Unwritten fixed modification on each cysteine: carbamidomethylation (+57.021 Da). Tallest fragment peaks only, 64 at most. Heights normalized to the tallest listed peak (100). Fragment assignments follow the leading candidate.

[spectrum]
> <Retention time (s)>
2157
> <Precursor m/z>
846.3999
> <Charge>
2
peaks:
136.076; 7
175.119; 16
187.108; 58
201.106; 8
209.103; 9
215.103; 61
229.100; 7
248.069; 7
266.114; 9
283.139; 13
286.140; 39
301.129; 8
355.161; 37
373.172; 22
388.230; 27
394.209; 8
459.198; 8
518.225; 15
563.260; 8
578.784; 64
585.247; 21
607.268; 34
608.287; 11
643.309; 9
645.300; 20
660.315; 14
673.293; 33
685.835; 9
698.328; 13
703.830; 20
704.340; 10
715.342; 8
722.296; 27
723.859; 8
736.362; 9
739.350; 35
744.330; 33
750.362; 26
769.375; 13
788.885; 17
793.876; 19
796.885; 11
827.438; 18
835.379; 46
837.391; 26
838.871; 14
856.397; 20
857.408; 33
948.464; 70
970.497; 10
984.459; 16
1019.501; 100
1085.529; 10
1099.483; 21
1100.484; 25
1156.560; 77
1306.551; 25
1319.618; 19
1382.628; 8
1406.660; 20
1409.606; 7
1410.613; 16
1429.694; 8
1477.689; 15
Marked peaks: imm Y = 136.08, a2 = 187.11, internal-HA = 209.10, b2 = 215.10, b3 = 286.14, internal-YH = 301.13, b4-H2O = 355.16, b4 = 373.17, internal-ASYH = 459.20, b5-H2O = 518.23, y10^2 = 578.78, y5 = 607.27, a6 = 645.30, y11^2 = 660.32, b6 = 673.29, b12^2 = 685.84, y12^2 = 703.83, y6 = 722.30, y13^2 = 739.35, b7 = 744.33, b13^2 = 750.36, y14^2 = 788.89, b14^2 = 793.88, y7 = 835.38, p-H2O^2 = 837.39, b8 = 857.41, y8 = 948.46, b9 = 970.50, y9 = 1019.50, b10 = 1085.53, y10 = 1156.56, y11 = 1319.62, y12 = 1406.66, y13 = 1477.69
Peptide matches: {"DVASYHALLDREESS": "confident, 99%"}
PTMs: none
Elemental formula: C71H110N20O28
Calculated mass: 1690.7798 Da
Backbone bonds with an ion: 13 of 14
Source protein: Phakinin (BFSP2, Q28177)
Organism: Bos taurus
Precursor neutral mass: 1690.785 Da
Stretches of unproven order: R11-E12

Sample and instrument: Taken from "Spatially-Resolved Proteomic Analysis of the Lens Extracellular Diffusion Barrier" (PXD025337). The specimen is from Bos taurus. Laser capture microdissection of three cortical regions; soluble and insoluble fractions prepared; reduction, alkylation, Lys-C/trypsin digestion; LC-MS/MS on Q Exactive Plus. Conditions of this sample: material: lens cortex (laser capture microdissected). Digestion enzyme: trypsin. The fragmentation method was HCD, and the measurements were made on Q Exactive Plus.